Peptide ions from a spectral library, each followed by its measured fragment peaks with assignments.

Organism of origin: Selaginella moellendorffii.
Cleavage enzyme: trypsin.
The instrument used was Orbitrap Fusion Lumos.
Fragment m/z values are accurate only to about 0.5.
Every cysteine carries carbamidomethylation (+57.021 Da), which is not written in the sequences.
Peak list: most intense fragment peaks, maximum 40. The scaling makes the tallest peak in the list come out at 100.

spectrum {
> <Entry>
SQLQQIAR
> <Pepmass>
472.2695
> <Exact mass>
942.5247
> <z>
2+
peak_mz	I [%]	assignment
791.26	14
769.57	11	b_7
759.70	9
758.72	34
729.53	39	y_6 iso1
728.62	100	y_6
699.54	9
698.57	12	b_6
616.48	17	y_5 iso1
615.49	46	y_5
609.17	13
602.56	8
601.63	21
600.55	23
598.50	7
597.32	8
586.74	8
585.47	7	b_5
560.59	11
553.01	12
488.35	7	y_4 iso1
487.46	27	y_4
465.62	16
463.95	73
463.01	83	p-H2O++
461.69	9
460.49	9
457.41	15	b_4
455.14	29
453.99	23
450.49	14
446.09	13
436.64	12
406.55	15
386.88	8
359.35	9	y_3
343.27	8
329.32	16	b_3
246.23	14	y_2
216.15	26	b_2
}
Confidence in the match: confident, 99%

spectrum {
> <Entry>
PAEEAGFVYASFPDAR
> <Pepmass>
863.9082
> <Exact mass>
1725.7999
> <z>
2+
peak_mz	I [%]	assignment
1483.01	14	b_14 iso1
1481.95	19	b_14
1301.96	16	y_12 iso1
1300.90	16	y_12
1270.70	12	b_12 iso1
1269.71	18	b_12
1251.82	17	b_12-H2O
1230.84	43	y_11 iso1
1229.85	44	y_11
1173.75	21	y_10 iso1
1172.69	30	y_10
1133.06	14
1122.65	15	b_11
1036.72	16	b_10 iso1
1035.77	25	b_10
1026.73	37	y_9 iso1
1025.70	49	y_9
965.61	18	b_9 iso1
964.54	23	b_9
927.69	55	y_8 iso1
926.64	100	y_8
903.48	16
854.85	26
846.66	30
845.80	35
838.16	13
831.46	11
821.44	15
802.58	19	b_8 iso1
801.54	56	b_8
790.63	11
764.58	20	y_7 iso1
763.54	46	y_7
702.50	15	b_7
693.51	15	y_6 iso1
692.49	45	y_6
605.41	31	y_5
555.47	12	b_6
458.31	31	y_4
427.33	12	b_4
}
Confidence in the match: confident, 99%

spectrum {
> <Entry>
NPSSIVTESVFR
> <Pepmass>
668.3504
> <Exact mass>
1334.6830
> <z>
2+
peak_mz	I [%]	assignment
1124.90	18	y_10
1038.81	10	y_9 iso1
1037.82	29	y_9
951.77	8	y_8 iso1
950.78	16	y_8
901.81	13
838.66	15	y_7 iso1
837.66	63	y_7
804.80	8
756.65	12
741.78	11
739.56	17	y_6 iso1
738.52	59	y_6
660.59	10
659.64	100	p-H2O++
658.66	31
656.98	11
656.10	10
652.18	9
651.09	23
650.21	19
644.90	11
641.79	29
639.78	9
639.08	10
638.29	9	y_5 iso1
637.34	21	y_5
636.20	13
611.61	44	y_11++
598.39	21	b_6
595.72	13
581.45	10	b_6-NH3
580.45	8	b_6-H2O
576.38	8
562.45	8
508.46	14	y_4
482.31	9
481.36	22	b_5-H2O
430.28	10
368.24	9	b_4-H2O
}
Confidence in the match: confident, 99%

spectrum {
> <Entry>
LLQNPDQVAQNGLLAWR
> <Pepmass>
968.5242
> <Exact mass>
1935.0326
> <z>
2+
peak_mz	I [%]	assignment
1583.04	22	y_14 iso1
1582.08	38	y_14
1576.15	23	b_15
1505.08	30	b_14
1469.05	40	y_13 iso1
1468.04	98	y_13
1392.05	20	b_13
1364.07	16
1264.91	26
1256.00	25	y_11
1159.01	38
1127.80	43	y_10
1107.78	20	b_10
1083.78	20
1029.75	28	y_9 iso1
1028.81	100	y_9
957.66	42	y_8
956.42	18
951.78	25	a_9
951.08	21
950.35	43
949.40	16
948.41	15
940.92	21
934.80	18
928.24	21
908.75	42	b_8
891.73	20	b_8-NH3
855.68	52	y_15++
846.99	23
830.62	16	y_7 iso1
829.75	36	y_7
809.62	15	b_7
805.22	17
792.53	19
791.56	29	b_7-H2O or y_14++
787.91	17
715.64	29	y_6
545.57	32	y_4
432.49	22	y_3
}
Confidence in the match: confident, 99%